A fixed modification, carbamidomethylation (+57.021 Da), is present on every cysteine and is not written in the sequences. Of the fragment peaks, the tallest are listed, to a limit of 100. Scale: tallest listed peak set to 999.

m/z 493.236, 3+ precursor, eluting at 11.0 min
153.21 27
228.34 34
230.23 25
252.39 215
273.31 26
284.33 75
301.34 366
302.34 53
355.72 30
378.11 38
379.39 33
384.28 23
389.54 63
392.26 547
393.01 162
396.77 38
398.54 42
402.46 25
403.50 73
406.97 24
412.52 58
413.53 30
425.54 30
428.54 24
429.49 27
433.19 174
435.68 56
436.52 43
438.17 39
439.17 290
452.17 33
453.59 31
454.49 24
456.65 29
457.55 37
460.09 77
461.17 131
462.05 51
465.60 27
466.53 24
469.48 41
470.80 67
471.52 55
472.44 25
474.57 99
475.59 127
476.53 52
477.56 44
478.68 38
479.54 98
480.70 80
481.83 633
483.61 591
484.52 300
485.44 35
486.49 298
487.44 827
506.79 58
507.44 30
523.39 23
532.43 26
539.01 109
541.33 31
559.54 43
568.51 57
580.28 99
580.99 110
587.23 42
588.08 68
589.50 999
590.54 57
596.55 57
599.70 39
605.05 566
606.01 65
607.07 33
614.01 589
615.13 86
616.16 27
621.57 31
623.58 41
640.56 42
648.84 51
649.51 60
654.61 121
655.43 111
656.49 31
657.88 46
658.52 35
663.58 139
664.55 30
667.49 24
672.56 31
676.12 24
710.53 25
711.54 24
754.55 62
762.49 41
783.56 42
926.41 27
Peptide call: YHTINGHNCEVK(+6.02), 0.99
Modified residues: a heavy SILAC label on K12 | Elemental formula: C56[13C]6H94N20O20S | Calculated monoisotopic mass: 1476.6875 Da | Backbone bonds with an ion: 6 of 11 | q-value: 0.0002 | Precursor neutral mass: 1476.686 Da
Labelled peaks: 153.21 y1 | 252.39 y2 | 301.34 b2 | 402.46 b3 | 439.17 y11+++ | 487.44 prec-H2O+++ | 539.01 y9++ | 541.33 y4 | 589.50 y10++ | 605.05 b10-H2O++ | 614.01 b10++ | 654.61 b11-H2O++ | 663.58 b11++

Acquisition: Species of origin: Homo sapiens. Recorded for this sample: strain: HCT116; material: cells; treatment: anti-FLAG immunoprecipitation (iChIP of p16INK4A locus). Proteins were digested with trypsin. MS instrument: LTQ Orbitrap Velos | fragmentation: CID. MS2 resolution: low (0.5 m/z tolerance).